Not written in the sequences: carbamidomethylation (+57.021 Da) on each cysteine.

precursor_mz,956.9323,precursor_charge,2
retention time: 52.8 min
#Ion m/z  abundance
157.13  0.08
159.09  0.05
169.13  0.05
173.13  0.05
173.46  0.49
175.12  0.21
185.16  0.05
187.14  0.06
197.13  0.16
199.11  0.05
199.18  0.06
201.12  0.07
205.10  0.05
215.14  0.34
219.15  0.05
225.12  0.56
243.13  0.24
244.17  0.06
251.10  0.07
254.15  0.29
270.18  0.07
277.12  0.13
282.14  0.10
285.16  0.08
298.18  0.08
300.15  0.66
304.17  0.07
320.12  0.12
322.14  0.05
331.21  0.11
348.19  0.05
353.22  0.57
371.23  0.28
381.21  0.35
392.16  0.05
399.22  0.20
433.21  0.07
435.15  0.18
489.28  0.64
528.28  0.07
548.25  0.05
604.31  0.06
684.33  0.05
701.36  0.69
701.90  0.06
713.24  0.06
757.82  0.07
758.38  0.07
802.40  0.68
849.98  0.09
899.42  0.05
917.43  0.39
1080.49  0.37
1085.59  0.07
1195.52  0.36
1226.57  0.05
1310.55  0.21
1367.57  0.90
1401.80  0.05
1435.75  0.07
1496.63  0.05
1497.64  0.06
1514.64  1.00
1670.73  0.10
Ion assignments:
mz,ion
175.12,y1
331.21,y3
489.28,y5
604.31,y6
701.36,y7
802.40,y8
917.43,y9
1080.49,y10
1195.52,y11
1310.55,y12
1367.57,y13
1514.64,y14
757.82,y14²⁺
1670.73,y16
243.13,b2
300.15,b3
399.22,b4
684.33,y7-NH3
899.42,y9-H2O
1496.63,y14-H2O
225.12,b2-H2O
282.14,b3-H2O
381.21,b4-H2O
528.28,b5-H2O
215.14,a2
371.23,a4
199.11,TP internal
205.10,FG internal
270.18,LGV internal
304.17,GVF internal
320.12,FGD internal
435.15,FGDD internal
1497.64,y14-H2O iso1
Best match: ELGVFGDDYDTPDGTGVR, probability 99%
Error: +0.7 ppm | Bond coverage: 14 of 17 | Observed mass: 1911.850 Da

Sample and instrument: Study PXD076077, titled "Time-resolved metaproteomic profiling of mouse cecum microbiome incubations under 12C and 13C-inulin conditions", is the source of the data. Proteolytic enzyme: trypsin. Instrument and fragmentation method: Orbitrap Fusion, HCD.